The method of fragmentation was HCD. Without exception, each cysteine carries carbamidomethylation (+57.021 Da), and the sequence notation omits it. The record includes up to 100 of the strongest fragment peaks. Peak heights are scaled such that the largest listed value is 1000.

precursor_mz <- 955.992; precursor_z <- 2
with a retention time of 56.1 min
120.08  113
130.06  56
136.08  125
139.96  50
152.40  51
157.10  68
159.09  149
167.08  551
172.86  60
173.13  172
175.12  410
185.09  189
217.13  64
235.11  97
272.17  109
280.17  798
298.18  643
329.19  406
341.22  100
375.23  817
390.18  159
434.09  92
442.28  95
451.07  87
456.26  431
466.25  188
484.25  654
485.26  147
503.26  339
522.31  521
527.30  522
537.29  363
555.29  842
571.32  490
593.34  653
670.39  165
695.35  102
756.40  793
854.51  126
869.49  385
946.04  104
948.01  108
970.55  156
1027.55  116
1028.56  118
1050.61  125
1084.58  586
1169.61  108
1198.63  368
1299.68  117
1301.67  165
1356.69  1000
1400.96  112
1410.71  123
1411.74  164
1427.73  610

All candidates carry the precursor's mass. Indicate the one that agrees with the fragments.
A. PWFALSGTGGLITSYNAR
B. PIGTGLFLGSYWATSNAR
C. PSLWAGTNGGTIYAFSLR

PSLWAGTNGGTIYAFSLR, option C. Matched b and y ion counts: 2 for A, 1 for B and 17 for C.

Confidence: very strong, 99%
Fragment ions: 120.08 is Imm-F; 136.08 is Imm-Y; 157.10 is a2+; 159.09 is Imm-W; 167.08 is b2-H2O+; 175.12 is y1+; 185.09 is b2+; 235.11 is internal-YA; 280.17 is b3-H2O+; 298.18 is b3+; 375.23 is y3+; 456.26 is a4+; 466.25 is b4-H2O+; 484.25 is b4+; 522.31 is y4+; 527.30 is a5+; 537.29 is b5-H2O+; 555.29 is b5+; 593.34 is y5+; 695.35 is b7-H2O+; 756.40 is y6+; 869.49 is y7+; 970.55 is y8+; 1027.55 is y9+; 1028.56 is y9+ isotope; 1084.58 is y10+; 1198.63 is y11+; 1299.68 is y12+; 1356.69 is y13+; 1410.71 is y14-NH3+; 1427.73 is y14+